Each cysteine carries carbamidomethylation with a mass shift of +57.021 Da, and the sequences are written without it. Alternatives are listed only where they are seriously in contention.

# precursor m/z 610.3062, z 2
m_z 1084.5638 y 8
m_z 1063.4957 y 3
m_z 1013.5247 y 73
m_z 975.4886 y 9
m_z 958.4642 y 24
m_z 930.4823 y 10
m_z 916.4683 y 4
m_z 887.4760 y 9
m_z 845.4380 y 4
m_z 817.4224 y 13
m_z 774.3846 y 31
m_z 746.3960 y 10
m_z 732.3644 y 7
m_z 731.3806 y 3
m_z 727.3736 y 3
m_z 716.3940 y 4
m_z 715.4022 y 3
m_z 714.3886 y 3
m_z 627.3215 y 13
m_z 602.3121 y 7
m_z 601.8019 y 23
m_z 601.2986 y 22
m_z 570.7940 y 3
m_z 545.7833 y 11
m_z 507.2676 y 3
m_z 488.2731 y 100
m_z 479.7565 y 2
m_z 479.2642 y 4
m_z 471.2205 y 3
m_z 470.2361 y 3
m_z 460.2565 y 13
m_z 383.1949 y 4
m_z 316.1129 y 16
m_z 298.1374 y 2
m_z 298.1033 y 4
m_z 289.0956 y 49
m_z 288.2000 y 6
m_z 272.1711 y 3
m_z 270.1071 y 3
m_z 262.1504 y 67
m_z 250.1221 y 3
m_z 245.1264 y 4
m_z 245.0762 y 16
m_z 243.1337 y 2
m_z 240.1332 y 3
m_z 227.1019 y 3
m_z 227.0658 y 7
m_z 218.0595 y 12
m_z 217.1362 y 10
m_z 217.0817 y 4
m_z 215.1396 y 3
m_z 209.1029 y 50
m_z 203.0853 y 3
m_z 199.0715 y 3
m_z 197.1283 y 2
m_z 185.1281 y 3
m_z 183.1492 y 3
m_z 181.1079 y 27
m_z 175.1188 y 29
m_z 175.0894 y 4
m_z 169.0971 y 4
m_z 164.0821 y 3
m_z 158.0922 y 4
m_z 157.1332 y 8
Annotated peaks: y1 at 175.1188 | y2 at 262.1504 | y8 2+ at 488.2731 | y9 2+ at 545.7833 | b2 at 245.0762 | b3 at 316.1129 | b6 at 732.3644 | b8 at 958.4642 | y1-NH3 at 158.0922 | y2-NH3 at 245.1264 | y4-H2O at 470.2361 | y4-NH3 at 471.2205 | y5-NH3 at 627.3215 | y6-NH3 at 774.3846 | y7-NH3 at 887.4760 | y8-H2O 2+ at 479.2642 | y8-NH3 2+ at 479.7565 | b2-H2O at 227.0658 | b3-H2O at 298.1033 | a2 at 217.0817 | parent-H2O 2+ at 601.2986 | internal AL-CO at 157.1332 | internal AL at 185.1281 | internal PE at 227.1019 | parent-H2O 2+ iso1 at 601.8019
Best candidate: EDALFRPESR, probability 0.99
Chemical formula: C52H82N16O18 | Calculated monoisotopic mass: 1218.5993 Da | Mass error: -1.2 ppm | Share of listed intensity explained: 53% | Cleavages seen: 6 of 9 | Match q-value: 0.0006 | Protein match: Exodeoxyribonuclease III (xth, Q5LQI1) | Position in protein: 176-185 | Protein's organism: Ruegeria pomeroyi | Order not shown by the fragments: L4-R6, P7-E8

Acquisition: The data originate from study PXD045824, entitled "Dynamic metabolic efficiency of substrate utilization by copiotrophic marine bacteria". Organisms in this study: Alteromonas macleodii and Ruegeria pomeroyi DSS-3. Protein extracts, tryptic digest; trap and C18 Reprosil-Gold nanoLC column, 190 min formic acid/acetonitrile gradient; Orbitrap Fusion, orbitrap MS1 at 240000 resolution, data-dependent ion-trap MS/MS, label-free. Sample conditions: strain: DSS-3; material: cells; medium: acetate. The digestion used trypsin. Mass spectrometer: Orbitrap Fusion.